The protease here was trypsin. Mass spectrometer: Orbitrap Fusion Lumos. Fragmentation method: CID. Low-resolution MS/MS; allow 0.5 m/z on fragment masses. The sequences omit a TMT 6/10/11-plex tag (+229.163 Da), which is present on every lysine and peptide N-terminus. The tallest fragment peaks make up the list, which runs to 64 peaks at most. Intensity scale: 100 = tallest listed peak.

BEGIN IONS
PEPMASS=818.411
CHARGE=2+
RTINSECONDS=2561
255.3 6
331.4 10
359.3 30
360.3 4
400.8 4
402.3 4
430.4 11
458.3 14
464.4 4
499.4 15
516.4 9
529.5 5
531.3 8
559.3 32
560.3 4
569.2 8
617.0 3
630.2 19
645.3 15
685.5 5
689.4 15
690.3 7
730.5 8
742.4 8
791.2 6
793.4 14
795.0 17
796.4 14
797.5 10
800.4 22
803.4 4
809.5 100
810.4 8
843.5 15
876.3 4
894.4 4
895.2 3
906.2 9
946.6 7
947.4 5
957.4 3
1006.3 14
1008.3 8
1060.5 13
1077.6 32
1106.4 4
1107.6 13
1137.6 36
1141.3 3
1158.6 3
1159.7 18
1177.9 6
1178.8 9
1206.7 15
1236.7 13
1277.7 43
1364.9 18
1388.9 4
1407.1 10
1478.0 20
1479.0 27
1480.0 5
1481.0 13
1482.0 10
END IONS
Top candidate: EAEAYTNEVQPR (99%)
PTMs: only the fixed ones; Elemental formula: C67[13C]4H111N18[15N]O25; Matched intensity: 52%; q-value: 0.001; Observed mass: 1634.807 Da; Order not shown by the fragments: N7-E8, Q10-R12
Explained peaks:
m/z 499.4: y4
m/z 742.4: y6
m/z 843.5: y7
m/z 1077.6: y9
m/z 1206.7: y10
m/z 1277.7: y11
m/z 359.3: b1
m/z 430.4: b2
m/z 559.3: b3
m/z 630.2: b4
m/z 793.4: b5
m/z 894.4: b6
m/z 1137.6: b8
m/z 1236.7: b9
m/z 255.3: y2-NH3
m/z 1060.5: y9-NH3
m/z 331.4: a1
m/z 402.3: a2
m/z 531.3: a3
m/z 809.5: precursor-H2O^2
m/z 360.3: b1 M+1
m/z 560.3: b3 M+1